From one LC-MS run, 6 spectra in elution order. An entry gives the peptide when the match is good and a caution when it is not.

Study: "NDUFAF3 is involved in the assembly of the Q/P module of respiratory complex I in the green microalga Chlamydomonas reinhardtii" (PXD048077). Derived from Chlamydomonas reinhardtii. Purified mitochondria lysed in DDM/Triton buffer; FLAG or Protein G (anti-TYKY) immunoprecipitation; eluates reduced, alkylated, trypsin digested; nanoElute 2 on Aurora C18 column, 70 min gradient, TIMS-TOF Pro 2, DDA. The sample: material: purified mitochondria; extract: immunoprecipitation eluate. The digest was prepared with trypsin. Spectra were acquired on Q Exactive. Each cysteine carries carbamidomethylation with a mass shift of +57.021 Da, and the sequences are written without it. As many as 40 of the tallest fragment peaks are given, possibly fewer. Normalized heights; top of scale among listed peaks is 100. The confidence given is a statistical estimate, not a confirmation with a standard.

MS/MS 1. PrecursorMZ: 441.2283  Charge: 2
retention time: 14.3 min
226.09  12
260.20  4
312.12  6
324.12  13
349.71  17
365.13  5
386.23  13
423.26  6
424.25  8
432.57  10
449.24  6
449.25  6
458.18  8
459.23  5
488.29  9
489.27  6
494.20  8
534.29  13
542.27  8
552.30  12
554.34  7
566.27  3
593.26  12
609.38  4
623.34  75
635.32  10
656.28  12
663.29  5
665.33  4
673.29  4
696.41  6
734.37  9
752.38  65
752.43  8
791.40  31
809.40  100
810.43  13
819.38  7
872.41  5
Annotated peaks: 260.20 is y2; 423.26 is y3; 458.18 is b5; 534.29 is y4-H2O; 552.30 is y4; 623.34 is y5; 734.37 is y6-H2O; 752.38 is y6; 791.40 is y7-H2O; 809.40 is y7
Proposed sequence: AGEAEYLK as its M+1 isotope
Match confidence: very high, 99%
Runners-up: none

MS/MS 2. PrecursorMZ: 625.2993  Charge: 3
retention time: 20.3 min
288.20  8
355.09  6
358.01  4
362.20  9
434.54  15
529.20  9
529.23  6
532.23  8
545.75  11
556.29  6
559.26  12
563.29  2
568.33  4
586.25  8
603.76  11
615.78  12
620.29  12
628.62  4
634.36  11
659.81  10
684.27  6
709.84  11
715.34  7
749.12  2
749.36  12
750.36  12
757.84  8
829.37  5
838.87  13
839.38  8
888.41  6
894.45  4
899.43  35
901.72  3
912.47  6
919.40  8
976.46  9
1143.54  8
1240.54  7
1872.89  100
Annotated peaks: 362.20 is b3; 545.75 is y9++; 556.29 is b5; 563.29 is y4; 659.81 is y11++; 749.36 is y6; 829.37 is y14-H2O++; 899.43 is b8; 1240.54 is b11
Proposed sequence: VVYGHLDDPEN(deam)AEMKR
Match confidence: moderate, 65%
Runners-up: none

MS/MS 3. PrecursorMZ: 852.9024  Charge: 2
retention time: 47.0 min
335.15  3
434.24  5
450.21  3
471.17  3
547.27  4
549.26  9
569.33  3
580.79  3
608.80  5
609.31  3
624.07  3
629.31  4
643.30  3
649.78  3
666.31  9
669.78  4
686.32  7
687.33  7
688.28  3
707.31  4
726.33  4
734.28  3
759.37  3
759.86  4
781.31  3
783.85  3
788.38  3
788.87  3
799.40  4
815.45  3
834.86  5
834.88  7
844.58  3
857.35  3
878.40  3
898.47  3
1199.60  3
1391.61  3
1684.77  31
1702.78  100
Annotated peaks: 434.24 is y4; 549.26 is y5; 608.80 is y11++; 666.31 is y12++; 686.32 is y6; 687.33 is y6 M+1; 759.37 is y13++; 799.40 is y7; 898.47 is y8
Proposed sequence: EGWN(deam)GFNVIHDTASR as its M+1 isotope
Match confidence: moderate, 80%
Runners-up: EGWNGFN(deam)VIHDTASR as its M+1 isotope [very low, 10%]

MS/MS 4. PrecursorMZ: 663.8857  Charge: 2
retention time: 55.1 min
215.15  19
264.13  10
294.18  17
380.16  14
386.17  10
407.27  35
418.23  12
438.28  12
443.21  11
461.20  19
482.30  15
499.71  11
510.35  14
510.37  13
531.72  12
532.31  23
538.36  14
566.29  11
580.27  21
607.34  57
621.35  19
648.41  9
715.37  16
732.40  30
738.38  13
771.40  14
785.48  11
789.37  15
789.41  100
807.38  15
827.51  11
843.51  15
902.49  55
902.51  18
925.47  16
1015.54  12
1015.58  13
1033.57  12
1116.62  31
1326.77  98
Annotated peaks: 294.18 is b3-H2O; 407.27 is b4-H2O; 482.30 is int. PTLLG; 538.36 is b5; 607.34 is y11++; 715.37 is y6-NH3; 732.40 is y6; 771.40 is y7-H2O; 789.41 is y7; 902.51 is y8; 1015.58 is y9; 1116.62 is y10; 1326.77 is parent
Proposed sequence: LPTLLGTQQLSR
Match confidence: very high, 99%
Runners-up: none

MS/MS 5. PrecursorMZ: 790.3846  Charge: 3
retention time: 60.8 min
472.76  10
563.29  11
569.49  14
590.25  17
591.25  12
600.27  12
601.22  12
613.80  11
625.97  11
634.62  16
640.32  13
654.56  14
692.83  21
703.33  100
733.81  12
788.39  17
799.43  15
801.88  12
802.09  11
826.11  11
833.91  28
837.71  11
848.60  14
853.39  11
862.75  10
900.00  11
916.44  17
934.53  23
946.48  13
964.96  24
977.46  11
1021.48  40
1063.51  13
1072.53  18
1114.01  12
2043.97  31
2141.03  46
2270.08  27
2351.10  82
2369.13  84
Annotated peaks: 563.29 is b11-H2O++; 590.25 is y5; 613.80 is y10++; 692.83 is y12++; 703.33 is y6; 799.43 is b7; 833.91 is b15++; 916.44 is y8; 964.96 is y17++; 1021.48 is y18++; 1063.51 is y9; 2141.03 is y19; 2270.08 is y20; 2369.13 is parent
Proposed sequence: VEVLDSRN(deam)ATGYFNVLNDEGR
Match confidence: high, 90%
Runners-up: none

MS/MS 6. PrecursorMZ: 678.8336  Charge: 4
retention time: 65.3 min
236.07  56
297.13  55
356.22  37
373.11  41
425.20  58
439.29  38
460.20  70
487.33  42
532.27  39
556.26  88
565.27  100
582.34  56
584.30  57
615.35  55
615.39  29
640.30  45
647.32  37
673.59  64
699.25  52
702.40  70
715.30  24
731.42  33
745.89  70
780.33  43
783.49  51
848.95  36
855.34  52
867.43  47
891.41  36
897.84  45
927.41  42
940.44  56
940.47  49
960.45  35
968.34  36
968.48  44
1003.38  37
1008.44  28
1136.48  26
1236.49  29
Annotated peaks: 487.33 is y4; 615.35 is b5; 615.39 is y5; 702.40 is b6; 745.89 is y13++; 867.43 is y15-NH3++; 940.44 is y16++
Proposed sequence: MKELLSMEEMN(deam)TKDTSLDQLLNK
Match confidence: low, 45%
Runners-up: MKELLSMEEMNTKDTSLDQLLNK as its M+1 isotope [very low, 10%]
A deamidated peptide is hard to tell from a heavier isotope of the unmodified one.